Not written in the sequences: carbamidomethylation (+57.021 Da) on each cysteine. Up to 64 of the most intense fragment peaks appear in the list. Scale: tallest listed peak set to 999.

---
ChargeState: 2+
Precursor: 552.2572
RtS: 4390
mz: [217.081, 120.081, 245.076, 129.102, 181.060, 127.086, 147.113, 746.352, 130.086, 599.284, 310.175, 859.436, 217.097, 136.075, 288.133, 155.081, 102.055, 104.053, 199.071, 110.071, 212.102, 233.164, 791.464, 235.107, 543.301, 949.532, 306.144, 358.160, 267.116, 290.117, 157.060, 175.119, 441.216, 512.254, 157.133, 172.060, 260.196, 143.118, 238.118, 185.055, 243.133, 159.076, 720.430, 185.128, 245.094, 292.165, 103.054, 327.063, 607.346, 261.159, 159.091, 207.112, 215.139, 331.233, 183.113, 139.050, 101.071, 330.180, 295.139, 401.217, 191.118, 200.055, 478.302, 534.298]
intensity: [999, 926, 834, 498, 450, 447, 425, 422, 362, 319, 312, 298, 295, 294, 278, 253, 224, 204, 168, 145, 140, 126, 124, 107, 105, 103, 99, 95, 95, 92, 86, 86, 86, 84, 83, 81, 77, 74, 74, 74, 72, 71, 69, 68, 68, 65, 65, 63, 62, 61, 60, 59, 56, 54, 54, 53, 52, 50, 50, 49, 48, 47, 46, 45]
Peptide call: DELFSAMYK
Confidence: 99%
Mods: none
Molecular formula: C50H74N10O16S
Error: -0.6 ppm
Protein match: RNA polymerase II subunit A C-terminal domain phosphatase (bma-fcp-1, A0A0H5SGE9)
Position in protein: 237-245
Order not shown by the fragments: D1-E2
Marked peaks: y1 147.11; y2 310.18; y3 441.22; y4 512.25; y5 599.28; y6 746.35; y7 859.44; b2 245.08; b3 358.16; y1-18 129.10; y1-17 130.09; y2-18 292.17; a2 217.08; internal SA 159.08; internal FS-28 207.11; internal EL-28 215.14; internal FS-18 217.10; internal LF-28 233.16; internal FS 235.11; internal EL 243.13; internal LF 261.16; internal FSA-18 288.13; internal SAM 290.12; internal FSA 306.14; imm. E 102.06; imm. M 104.05; imm. F 120.08; imm. Y 136.08

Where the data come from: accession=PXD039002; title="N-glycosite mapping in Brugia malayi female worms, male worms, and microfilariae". Sample species: Brugia malayi. The protein sample was treated with trypsin for digestion. The peptide ions were fragmented by HCD; the mass spectrometer was Q Exactive.